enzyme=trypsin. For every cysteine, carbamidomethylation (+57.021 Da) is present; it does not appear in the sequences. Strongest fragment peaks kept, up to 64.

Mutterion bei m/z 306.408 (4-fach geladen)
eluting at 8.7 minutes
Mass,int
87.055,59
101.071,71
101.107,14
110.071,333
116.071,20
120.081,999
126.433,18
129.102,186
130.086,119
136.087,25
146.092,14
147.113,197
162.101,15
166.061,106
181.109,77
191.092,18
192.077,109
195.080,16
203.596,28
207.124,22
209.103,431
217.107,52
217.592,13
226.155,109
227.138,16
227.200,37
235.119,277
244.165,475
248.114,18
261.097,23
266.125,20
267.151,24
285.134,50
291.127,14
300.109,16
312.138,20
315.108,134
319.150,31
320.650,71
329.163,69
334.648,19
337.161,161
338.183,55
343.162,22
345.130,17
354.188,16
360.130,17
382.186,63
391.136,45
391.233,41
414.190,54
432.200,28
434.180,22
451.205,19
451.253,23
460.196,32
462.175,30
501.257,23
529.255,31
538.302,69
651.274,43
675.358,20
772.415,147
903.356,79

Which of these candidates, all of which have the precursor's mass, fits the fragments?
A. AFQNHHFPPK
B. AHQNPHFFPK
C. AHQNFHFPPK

AHQNPHFFPK (B).

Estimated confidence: near certain, 99%
Explained peaks:
87.055	immonium N
101.071	immonium Q
101.107	immonium K
110.071	immonium H
120.081	immonium F
129.102	y1-H2O
130.086	y1-NH3
147.113	y1
181.109	a2
191.092	b2-H2O
207.124	int PH-CO
209.103	b2
217.592	b4-NH3++
226.155	y2-H2O
227.138	y2-NH3
235.119	int PH
244.165	y2
266.125	int HQ
285.134	int HF
319.150	b3-H2O
334.648	b6-NH3++
337.161	b3
338.183	y5++
343.162	b6++
382.186	int PHF
391.233	y3
432.200	int HFF
434.180	b4-NH3
451.205	b4
529.255	int PHFF
538.302	y4
675.358	y5
772.415	y6